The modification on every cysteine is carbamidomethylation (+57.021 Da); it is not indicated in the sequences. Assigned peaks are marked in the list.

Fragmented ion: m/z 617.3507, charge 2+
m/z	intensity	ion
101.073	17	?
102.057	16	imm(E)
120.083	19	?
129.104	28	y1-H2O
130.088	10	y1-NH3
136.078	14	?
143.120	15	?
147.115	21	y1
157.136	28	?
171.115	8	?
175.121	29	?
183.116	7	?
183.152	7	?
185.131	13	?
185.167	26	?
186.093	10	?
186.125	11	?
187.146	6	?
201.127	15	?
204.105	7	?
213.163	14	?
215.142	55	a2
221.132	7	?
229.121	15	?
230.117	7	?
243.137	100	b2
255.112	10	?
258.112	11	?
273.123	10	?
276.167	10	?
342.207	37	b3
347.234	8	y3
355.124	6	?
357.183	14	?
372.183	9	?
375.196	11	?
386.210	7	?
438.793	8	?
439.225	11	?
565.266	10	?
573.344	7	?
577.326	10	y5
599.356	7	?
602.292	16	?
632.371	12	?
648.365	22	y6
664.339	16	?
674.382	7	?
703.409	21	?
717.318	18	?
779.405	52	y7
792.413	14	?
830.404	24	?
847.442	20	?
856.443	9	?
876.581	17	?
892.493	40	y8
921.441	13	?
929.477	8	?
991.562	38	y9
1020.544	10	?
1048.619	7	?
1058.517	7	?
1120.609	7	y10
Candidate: LEVIMATESLK
Confidence in the match: 99%
Modified residues: none | Formula: C54H96N12O18S | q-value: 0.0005 | Protein match: Protein translocase subunit SecA (secA, A0AAW9JZ44) | Residues: 616-626 | Taxon: Carnobacterium maltaromaticum | Order taken from the database: T7-E8, S9-L10

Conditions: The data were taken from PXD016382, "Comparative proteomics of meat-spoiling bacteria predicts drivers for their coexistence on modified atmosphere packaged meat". Digestion was done with trypsin. Spectra from Q Exactive HF-X, fragmentation method HCD.